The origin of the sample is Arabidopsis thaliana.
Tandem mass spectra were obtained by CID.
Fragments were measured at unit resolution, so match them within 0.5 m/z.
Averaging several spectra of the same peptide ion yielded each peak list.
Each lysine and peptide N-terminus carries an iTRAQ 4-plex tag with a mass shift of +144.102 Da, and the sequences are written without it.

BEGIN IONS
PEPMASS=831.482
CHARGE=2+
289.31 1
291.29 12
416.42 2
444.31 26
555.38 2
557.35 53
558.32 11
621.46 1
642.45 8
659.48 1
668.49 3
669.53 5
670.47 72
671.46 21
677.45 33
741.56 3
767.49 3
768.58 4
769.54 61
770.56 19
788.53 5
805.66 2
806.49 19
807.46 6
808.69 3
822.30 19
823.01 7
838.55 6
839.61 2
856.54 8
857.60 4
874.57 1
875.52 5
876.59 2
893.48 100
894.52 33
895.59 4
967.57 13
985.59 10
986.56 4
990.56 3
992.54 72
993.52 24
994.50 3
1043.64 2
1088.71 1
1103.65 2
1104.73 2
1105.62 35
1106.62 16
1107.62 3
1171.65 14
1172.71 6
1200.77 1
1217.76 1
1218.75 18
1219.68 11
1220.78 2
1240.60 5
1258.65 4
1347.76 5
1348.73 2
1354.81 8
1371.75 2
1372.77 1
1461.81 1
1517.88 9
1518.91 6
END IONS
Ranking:
- GLELLVSEGESIK - 99%
Modified residues: only the fixed ones
Elemental formula: C68[13C]6H128N16[15N]2O24
Share of listed intensity explained: 90%
Protein: Cytochrome f (petA, P56771)
Position in protein: 245-257
Protein's organism: Arabidopsis thaliana
Residues whose order the peaks leave open: G1-L2, G9-E10
Interpreted peaks:
291.29  y1
677.45  y5
806.49  y6
893.48  y7
992.54  y8
1105.62  y9
1218.75  y10
1347.76  y11
444.31  b3
557.35  b4
670.47  b5
769.54  b6
856.54  b7
985.59  b8
1171.65  b10
1258.65  b11
1371.75  b12
788.53  y6-H2O
875.52  y7-H2O
1200.77  y10-H2O
838.55  b7-H2O
967.57  b8-H2O
1240.60  b11-H2O
642.45  a5
741.56  a6
822.30  p-H2O++
558.32  b4 M+1
671.46  b5 M+1
770.56  b6 M+1
807.46  y6 M+1
839.61  b7-H2O M+1
857.60  b7 M+1
876.59  y7-H2O M+1
894.52  y7 M+1
986.56  b8 M+1
993.52  y8 M+1
1106.62  y9 M+1
1172.71  b10 M+1
1219.68  y10 M+1
1348.73  y11 M+1
1372.77  b12 M+1